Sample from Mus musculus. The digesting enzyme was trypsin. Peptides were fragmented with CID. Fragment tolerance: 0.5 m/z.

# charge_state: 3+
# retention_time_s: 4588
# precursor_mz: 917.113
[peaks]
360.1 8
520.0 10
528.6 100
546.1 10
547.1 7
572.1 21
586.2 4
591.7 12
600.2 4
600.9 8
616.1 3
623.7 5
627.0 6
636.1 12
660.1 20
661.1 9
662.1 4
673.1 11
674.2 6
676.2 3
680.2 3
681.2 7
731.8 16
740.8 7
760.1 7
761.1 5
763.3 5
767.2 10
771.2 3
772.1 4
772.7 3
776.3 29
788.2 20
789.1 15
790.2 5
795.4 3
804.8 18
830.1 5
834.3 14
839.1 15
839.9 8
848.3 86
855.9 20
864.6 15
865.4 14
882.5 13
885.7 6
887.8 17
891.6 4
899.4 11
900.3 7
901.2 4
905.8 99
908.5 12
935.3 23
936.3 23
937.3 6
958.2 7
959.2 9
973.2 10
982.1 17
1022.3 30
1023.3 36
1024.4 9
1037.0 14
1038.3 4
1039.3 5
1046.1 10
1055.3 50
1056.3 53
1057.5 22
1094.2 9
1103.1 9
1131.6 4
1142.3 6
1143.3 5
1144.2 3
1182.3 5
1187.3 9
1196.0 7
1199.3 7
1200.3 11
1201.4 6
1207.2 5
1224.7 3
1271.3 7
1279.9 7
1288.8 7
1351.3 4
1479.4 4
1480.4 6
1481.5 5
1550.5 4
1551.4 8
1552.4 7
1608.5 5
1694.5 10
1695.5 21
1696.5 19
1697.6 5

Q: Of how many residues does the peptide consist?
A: It contains 25 residues.

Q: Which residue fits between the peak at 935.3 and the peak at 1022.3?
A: They sit 87.0 apart, and that matches serine (S) (residue mass 87.0).

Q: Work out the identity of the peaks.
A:
mz,ion
360.1,y3 +GQR
546.1,y5 +GE
660.1,y6 +N
788.2,y7 +Q
958.2,y9 +GL
1055.3,y10 +P
528.6,y10^2
1142.3,y11 +S
1199.3,y12 +G
600.2,y12^2
636.1,y13^2 +A
772.1,y16^2 +GSE
864.6,y18^2 +PS
1046.1,y21^2 +EFS
935.3,b6
1022.3,b7 +S
1479.4,b12
1550.5,b13 +A
776.3,b13^2
1694.5,b15 +GS
848.3,b15^2
1038.3,y10-NH3
661.1,y6 13C

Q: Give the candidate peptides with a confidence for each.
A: [+229.1629]-LQSTEFSPSGSEAGSPGLQNGEGQR
How sure: 99%